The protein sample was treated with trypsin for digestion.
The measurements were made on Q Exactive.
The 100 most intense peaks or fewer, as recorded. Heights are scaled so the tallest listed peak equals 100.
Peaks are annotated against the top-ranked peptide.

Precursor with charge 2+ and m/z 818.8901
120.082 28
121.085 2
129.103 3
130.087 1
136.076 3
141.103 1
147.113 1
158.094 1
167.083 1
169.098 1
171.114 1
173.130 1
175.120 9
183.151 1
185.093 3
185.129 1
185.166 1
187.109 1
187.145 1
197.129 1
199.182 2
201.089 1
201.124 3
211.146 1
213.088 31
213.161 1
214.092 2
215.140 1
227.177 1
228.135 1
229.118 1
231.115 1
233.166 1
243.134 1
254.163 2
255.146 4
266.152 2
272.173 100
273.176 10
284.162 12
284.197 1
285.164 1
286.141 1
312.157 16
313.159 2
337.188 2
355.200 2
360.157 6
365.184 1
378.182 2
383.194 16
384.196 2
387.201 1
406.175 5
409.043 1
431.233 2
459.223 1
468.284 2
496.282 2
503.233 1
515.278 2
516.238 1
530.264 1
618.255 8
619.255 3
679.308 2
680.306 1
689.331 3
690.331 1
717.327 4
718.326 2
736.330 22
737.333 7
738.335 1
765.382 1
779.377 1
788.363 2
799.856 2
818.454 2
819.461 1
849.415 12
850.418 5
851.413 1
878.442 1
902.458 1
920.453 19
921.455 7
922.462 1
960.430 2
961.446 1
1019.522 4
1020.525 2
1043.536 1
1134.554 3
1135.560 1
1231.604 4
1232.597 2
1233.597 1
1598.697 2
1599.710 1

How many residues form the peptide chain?
14 residues in total.

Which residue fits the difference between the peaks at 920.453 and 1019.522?
A difference of 99.069 is observed; it matches valine (V), residue mass 99.068.

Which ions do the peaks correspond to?
175.120 y1 +R; 272.173 y2 +P; 387.201 y3 +D; 679.308 y5 +YE; 736.330 y6 +G; 849.415 y7 +I; 920.453 y8 +A; 1019.522 y9 +V; 1134.554 y10 +D; 1231.604 y11 +P; 406.175 b3 +[-17.0265]-QFF; 503.233 b4 +P; 618.255 b5 +D; 717.327 b6 +V; 788.363 b7 +A; 158.094 y1-17; 254.163 y2-18; 255.146 y2-17; 231.115 a2; 378.182 a3; 689.331 a6; 171.114 int(VA); 185.093 int(PD-28); 185.129 int(AI); 213.088 int(PD); 284.197 int(VAI); 286.141 int(DVA); 312.157 int(PDV); 360.157 int(FPD); 383.194 int(PDVA); 459.223 int(FPDV); 496.282 int(PDVAI); 120.082 immonium F; 136.076 immonium Y; 121.085 immonium F+i; 214.092 int(PD)+i; 273.176 y2+i; 313.159 int(PDV)+i; 384.196 int(PDVA)+i; 619.255 b5+i; 680.306 y5+i; 690.331 a6+i; 718.326 b6+i; 737.333 y6+i; 738.335 y6+2i; 850.418 y7+i; 921.455 y8+i; 922.462 y8+2i; 1020.525 y9+i; 1135.560 y10+i; 1232.597 y11+i; 1233.597 y11+2i

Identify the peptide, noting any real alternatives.
- [-17.0265]-QFFPDVAIGYEDPR - 0.99

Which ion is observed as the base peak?
m/z 272.173, ion y2, the last 2 residues (PR), charge 1+.

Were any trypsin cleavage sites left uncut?
Missed sites: 0.

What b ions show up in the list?
b3, b4, b5, b6 and b7.

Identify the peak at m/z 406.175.
The signal at m/z 406.175 corresponds to b3, namely the first 3 residues (QFF), charge 1+.